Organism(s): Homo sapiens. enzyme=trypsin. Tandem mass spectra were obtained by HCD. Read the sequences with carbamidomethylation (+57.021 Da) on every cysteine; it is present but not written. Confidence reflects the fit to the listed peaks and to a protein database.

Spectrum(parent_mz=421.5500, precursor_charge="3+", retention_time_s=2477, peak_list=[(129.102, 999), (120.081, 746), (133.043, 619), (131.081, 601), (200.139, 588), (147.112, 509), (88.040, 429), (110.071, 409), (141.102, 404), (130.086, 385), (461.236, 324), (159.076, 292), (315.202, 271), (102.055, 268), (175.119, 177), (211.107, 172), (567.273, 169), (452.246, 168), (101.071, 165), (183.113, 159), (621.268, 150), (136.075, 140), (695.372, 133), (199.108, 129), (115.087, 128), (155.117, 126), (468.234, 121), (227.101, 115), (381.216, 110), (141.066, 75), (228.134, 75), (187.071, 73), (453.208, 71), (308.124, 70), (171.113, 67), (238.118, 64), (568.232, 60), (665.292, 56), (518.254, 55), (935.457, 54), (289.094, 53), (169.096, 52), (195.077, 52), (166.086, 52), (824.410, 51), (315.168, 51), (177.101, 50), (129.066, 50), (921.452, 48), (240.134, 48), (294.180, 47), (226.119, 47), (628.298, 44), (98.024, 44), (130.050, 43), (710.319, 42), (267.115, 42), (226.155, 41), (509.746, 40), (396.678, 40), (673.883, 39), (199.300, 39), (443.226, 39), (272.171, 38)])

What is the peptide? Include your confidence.
NINPEKDASFK, secure, 99%

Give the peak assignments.
147.112 [y1]; 294.180 [y2]; 381.216 [y3]; 452.246 [y4]; 567.273 [y5]; 695.372 [y6]; 824.410 [y7]; 921.452 [y8]; 461.236 [y8^2]; 518.254 [y9^2]; 228.134 [b2]; 129.102 [y1-H2O]; 130.086 [y1-NH3]; 509.746 [y9-NH3^2]; 211.107 [b2-NH3]; 200.139 [a2]; 88.040 [D immonium]; 102.055 [E immonium]; 120.081 [F immonium]

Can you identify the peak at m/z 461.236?
Peak m/z 461.236 -> y8^2: the last 8 residues (PEKDASFK), charge 2+.

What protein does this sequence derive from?
ELMO domain-containing protein 2 (ELMOD2, Q8IZ81), residues 82 to 92.